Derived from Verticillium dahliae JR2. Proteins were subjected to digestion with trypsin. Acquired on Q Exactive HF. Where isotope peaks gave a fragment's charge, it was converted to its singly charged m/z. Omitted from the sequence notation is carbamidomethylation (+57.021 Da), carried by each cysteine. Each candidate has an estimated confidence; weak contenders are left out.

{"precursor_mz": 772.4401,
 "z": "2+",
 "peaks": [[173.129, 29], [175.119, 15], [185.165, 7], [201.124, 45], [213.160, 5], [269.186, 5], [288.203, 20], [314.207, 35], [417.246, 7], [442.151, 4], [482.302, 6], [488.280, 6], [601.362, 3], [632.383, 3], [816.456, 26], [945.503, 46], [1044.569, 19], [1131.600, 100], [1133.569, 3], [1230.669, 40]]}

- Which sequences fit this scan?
  1) SLIVSVESQLAEIR - 0.99

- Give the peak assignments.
  173.129 = a2, 175.119 = y1, 185.165 = internal IV-CO, 201.124 = b2, 213.160 = internal IV, 288.203 = y2, 314.207 = b3, 417.246 = y3, 482.302 = b5-H2O, 488.280 = y4, 601.362 = y5, 816.456 = y7, 945.503 = y8, 1044.569 = y9, 1131.600 = y10, 1230.669 = y11

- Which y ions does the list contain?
  y1, y2, y3, y4, y5, y7, y8, y9, y10 and y11.

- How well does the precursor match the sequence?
  Since the calculated m/z is 772.4381, the error works out to +2.5 ppm.

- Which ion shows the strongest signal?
  m/z 1131.600 represents y10, namely the last 10 residues (SVESQLAEIR), charge 1+.

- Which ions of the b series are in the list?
  b2 and b3.